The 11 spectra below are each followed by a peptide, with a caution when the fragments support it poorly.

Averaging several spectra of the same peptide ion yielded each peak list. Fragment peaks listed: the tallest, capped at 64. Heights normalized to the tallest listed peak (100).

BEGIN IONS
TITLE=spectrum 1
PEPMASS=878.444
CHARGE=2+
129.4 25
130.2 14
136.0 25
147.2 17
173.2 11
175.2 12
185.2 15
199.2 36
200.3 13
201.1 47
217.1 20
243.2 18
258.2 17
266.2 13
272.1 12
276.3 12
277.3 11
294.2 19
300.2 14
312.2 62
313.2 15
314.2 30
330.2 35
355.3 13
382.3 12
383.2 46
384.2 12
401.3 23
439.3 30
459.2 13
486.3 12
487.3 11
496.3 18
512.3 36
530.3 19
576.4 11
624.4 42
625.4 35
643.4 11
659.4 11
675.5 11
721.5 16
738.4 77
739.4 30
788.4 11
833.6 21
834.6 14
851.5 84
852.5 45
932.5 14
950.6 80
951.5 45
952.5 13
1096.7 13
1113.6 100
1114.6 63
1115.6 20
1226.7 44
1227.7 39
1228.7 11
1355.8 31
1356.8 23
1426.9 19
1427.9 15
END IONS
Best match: ESLAELYVINGQYEK - firm
Chemical formula: C79H122N18O27; Order taken from the database: E1-S2, G11-Q12
Fragment assignments:
147.2	y1
276.3	y2
439.3	y3
624.4	y5
738.4	y6
851.5	y7
950.6	y8
1113.6	y9
1226.7	y10
1355.8	y11
1426.9	y12
217.1	b2
330.2	b3
401.3	b4
530.3	b5
643.4	b6
258.2	y2-18
833.6	y7-18
932.5	y8-18
1096.7	y9-17
199.2	b2-18
312.2	b3-18
383.2	b4-18
512.3	b5-18
788.4	b7-18
384.2	b4-18 13C
739.4	y6 13C
834.6	y7-18 13C
852.5	y7 13C
951.5	y8 13C
1114.6	y9 13C
1227.7	y10 13C
1356.8	y11 13C
1427.9	y12 13C

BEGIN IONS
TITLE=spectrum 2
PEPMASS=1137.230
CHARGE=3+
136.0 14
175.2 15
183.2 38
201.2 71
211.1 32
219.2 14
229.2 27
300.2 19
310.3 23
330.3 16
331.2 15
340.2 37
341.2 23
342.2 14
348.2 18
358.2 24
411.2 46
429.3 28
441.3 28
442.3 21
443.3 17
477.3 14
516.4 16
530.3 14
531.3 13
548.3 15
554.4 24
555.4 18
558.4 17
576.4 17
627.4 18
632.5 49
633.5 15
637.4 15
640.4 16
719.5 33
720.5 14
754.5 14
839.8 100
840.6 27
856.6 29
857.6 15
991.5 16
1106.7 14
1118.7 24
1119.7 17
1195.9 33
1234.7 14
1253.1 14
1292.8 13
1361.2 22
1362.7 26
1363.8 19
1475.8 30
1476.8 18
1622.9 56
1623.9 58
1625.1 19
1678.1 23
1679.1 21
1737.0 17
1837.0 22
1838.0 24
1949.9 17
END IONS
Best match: EVEAFLSEN[Deamidated]PTEIITIFIEDYVHSPMGLSK - firm
Chemical formula: C155H237N33O51S; Order taken from the database: E1-V2, S7-E8, P10-I14, T15-I16, E19-D20, Y21-V22, P25-K30
Fragment assignments:
632.5	y6
719.5	y7
856.6	y8
1118.7	y10
1362.7	y12
1475.8	y13
1622.9	y14
1837.0	y16
1195.9	y21(2+)
1253.1	y22(2+)
1361.2	y24(2+)
229.2	b2
358.2	b3
429.3	b4
576.4	b5
211.1	b2-18
340.2	b3-18
411.2	b4-18
558.4	b5-18
201.2	a2
330.3	a3 or y3-17
633.5	y6 13C
720.5	y7 13C
857.6	y8 13C
1119.7	y10 13C
1363.8	y12 13C
1476.8	y13 13C
1623.9	y14 13C
1838.0	y16 13C

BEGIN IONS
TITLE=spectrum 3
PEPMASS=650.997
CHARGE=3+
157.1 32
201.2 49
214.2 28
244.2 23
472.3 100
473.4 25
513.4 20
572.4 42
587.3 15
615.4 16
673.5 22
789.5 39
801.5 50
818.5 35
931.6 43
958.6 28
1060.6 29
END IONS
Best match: AVVAAPGAGGGAAAEEEAPVEK - tentative
Fragment assignments:
472.3	y4
801.5	y7
572.4	y11(2+)
931.6	y21-18(2+)
473.4	y4 13C

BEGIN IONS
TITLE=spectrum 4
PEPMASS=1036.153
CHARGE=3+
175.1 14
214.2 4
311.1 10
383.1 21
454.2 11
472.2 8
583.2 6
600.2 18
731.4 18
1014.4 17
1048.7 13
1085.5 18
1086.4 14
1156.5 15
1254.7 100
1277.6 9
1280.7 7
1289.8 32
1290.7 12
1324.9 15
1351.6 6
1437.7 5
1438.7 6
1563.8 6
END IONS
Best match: AEQEAAPVTIEDVDLSSHQ[Deamidated]AAPDDGELAAR - good
Chemical formula: C129H204N36O53; Order taken from the database: A1-E4, P7-V8, T9-I10, E11-S16, H18-Q19, P22-D23, D24-A29
Fragment assignments:
175.1	y1
731.4	y7
472.2	y9(2+)
1014.4	y10
1085.5	y11
1351.6	y13
1438.7	y14
1048.7	y20(2+)
1156.5	y22(2+)
1289.8	y25(2+)
1324.9	y26(2+)
600.2	b6
1280.7	y25-18(2+)
311.1	b3-18
583.2	b6-17
1563.8	b15-18
1086.4	y11 13C

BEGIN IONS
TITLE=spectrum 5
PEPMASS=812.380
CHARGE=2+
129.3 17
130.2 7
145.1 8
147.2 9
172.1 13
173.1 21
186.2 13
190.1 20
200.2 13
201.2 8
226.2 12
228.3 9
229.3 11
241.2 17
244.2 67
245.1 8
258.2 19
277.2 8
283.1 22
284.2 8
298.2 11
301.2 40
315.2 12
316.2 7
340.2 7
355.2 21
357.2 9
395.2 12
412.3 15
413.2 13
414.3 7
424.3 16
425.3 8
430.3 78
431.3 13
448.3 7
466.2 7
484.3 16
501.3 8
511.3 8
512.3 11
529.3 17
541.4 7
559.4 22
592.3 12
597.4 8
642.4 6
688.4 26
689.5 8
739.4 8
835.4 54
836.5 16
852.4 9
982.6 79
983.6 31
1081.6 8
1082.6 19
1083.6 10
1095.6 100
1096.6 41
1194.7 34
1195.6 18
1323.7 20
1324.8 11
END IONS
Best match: DGQEVLFFEEGEPK - firm
Chemical formula: C73H106N16O26; Order taken from the database: D1-G2, E10-E12
Fragment assignments:
147.2	y1
244.2	y2
559.4	y5
688.4	y6
835.4	y7
982.6	y8
1095.6	y9
1194.7	y10
1323.7	y11
173.1	b2
301.2	b3
529.3	b5
642.4	b6
226.2	y2-18
355.2	y3-18
541.4	y5-18
283.1	b3-18
511.3	b5-18
512.3	b5-17
145.1	a2
501.3	a5
412.3	b4-18 or y4-18
430.3	y4 or b4
689.5	y6 13C
836.5	y7 13C
983.6	y8 13C
1096.6	y9 13C
1195.6	y10 13C
1324.8	y11 13C

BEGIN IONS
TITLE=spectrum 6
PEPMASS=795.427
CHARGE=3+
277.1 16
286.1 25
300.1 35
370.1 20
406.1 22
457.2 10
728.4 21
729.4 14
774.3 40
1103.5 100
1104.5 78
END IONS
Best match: DALTPLVSLANSSVIEVAEQATR - tentative
Fragment assignments:
774.3	y7
300.1	b3
457.2	y4-18

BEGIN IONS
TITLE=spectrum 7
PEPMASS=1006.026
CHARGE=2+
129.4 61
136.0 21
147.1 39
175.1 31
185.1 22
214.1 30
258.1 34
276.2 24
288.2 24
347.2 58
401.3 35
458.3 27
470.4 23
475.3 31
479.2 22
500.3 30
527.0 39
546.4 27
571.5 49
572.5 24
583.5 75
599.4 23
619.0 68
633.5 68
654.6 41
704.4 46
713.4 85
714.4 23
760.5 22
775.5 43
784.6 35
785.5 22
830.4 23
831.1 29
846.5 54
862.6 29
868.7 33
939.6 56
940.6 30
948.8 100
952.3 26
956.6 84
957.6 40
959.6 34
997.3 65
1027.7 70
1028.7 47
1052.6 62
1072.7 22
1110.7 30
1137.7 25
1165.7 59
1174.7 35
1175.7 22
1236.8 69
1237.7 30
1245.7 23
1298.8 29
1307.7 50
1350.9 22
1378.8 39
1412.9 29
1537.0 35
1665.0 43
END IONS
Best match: DRVEVNPELLAAASAQAEK - firm
Chemical formula: C85H143N25O31; Order taken from the database: R2-E4, P7-E8
Fragment assignments:
147.1	y1
276.2	y2
347.2	y3
475.3	y4
546.4	y5
633.5	y6
704.4	y7
775.5	y8
846.5	y9
959.6	y10
1072.7	y11
1298.8	y13
1412.9	y14
948.8	y18(2+)
500.3	b4
599.4	b5
713.4	b6
939.6	b8
1052.6	b9
527.0	b9(2+)
1165.7	b10
583.5	b10(2+)
1236.8	b11
619.0	b11(2+)
1307.7	b12
654.6	b12(2+)
1378.8	b13
1537.0	b15
1665.0	b16
868.7	b17(2+)
458.3	y4-17
1137.7	a10
1350.9	a13
997.3	precursor-18(2+)
714.4	b6 13C
940.6	b8 13C
1237.7	b11 13C

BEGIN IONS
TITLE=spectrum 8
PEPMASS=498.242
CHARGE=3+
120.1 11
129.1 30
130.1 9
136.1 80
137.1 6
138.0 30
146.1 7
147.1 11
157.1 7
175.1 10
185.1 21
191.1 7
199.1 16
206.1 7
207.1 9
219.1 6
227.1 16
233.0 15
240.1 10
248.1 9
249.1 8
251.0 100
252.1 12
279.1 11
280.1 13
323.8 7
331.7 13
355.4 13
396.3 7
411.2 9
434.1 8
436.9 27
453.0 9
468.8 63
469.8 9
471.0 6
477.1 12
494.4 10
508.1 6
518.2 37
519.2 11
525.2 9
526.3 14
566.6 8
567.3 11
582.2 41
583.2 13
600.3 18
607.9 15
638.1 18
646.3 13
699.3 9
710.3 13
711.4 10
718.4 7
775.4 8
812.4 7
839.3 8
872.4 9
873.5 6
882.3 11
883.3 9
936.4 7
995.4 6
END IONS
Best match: AM[Oxidation]AAHLDELNYTK - firm
Chemical formula: C64H101N17O22S; Order taken from the database: A1-M2, A3-H5, D7-L9
Fragment assignments:
147.1	y1
248.1	y2
411.2	y3
206.1	y3(2+)
525.2	y4
882.3	y7
995.4	y8
638.1	y11(2+)
219.1	b2
129.1	y1-18
508.1	y4-17
468.8	y12-18(3+)
191.1	a2
136.1	Y immonium

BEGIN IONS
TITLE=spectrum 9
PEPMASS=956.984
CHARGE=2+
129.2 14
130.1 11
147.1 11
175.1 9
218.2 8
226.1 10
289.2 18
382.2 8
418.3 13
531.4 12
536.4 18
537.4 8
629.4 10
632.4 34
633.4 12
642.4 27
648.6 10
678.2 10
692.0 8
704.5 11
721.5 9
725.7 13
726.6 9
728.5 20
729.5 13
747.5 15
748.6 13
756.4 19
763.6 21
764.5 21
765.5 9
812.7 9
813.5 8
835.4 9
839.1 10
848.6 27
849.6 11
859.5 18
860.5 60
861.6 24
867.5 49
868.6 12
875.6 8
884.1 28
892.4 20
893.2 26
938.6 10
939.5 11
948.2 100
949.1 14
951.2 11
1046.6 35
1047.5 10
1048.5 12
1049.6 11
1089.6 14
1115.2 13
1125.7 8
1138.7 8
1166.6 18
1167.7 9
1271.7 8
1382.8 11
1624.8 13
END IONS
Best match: ELRENPKPSDSEIEAAK - firm
Chemical formula: C80H133N23O31; Order taken from the database: E1-N5, P6-K7, P8-D10, S11-E12
Fragment assignments:
147.1	y1
218.2	y2
289.2	y3
418.3	y4
531.4	y5
747.5	y7
1046.6	y10
1271.7	y12
642.4	b5
867.5	b7
1166.6	b10
1382.8	b12
692.0	b12(2+)
1624.8	b14
848.6	b15(2+)
129.2	y1-18
382.2	b3-17
721.5	b6-18
1138.7	a10
948.2	precursor-18(2+)
868.6	b7 13C
1047.5	y10 13C
1167.7	b10 13C

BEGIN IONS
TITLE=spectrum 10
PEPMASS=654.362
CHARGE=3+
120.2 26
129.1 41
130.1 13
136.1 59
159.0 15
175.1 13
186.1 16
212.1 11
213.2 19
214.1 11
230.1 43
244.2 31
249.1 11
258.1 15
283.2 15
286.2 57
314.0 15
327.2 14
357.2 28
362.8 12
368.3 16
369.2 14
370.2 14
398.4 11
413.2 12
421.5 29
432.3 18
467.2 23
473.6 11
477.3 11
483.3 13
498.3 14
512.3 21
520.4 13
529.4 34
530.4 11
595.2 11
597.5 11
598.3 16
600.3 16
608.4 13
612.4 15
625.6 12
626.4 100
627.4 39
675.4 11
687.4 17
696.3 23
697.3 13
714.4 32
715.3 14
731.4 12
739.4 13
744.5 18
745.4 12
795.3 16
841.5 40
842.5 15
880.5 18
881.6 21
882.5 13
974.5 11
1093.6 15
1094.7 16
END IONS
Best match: DGLAPASNAAVLAALPPPTSK - firm
Chemical formula: C87H145N23O28; Order taken from the database: D1-L3, P5-S7, N8-V11, P18-K21
Fragment assignments:
432.3	y4
529.4	y5
626.4	y6
739.4	y7
881.6	y9
498.3	y10(2+)
675.4	y14(2+)
286.2	b3
357.2	b4
129.1	y1-18
512.3	y5-17
608.4	y6-18
258.1	a3
530.4	y5 13C
627.4	y6 13C
882.5	y9 13C

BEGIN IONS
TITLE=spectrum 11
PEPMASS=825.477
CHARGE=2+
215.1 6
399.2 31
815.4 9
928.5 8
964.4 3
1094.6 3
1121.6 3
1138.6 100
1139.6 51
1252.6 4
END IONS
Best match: ALDVIPLLTPEVVDR - good
Chemical formula: C75H128N18O23; Order taken from the database: A1-V4, P6-L7, T9-R15
Fragment assignments:
815.4	y7
928.5	y8
1138.6	y10
399.2	b4
1121.6	y10-17
1139.6	y10 13C

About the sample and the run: The sample was taken from Zea mays. Fragmentation by HCD. Expect fragment mass errors of up to 0.5 m/z.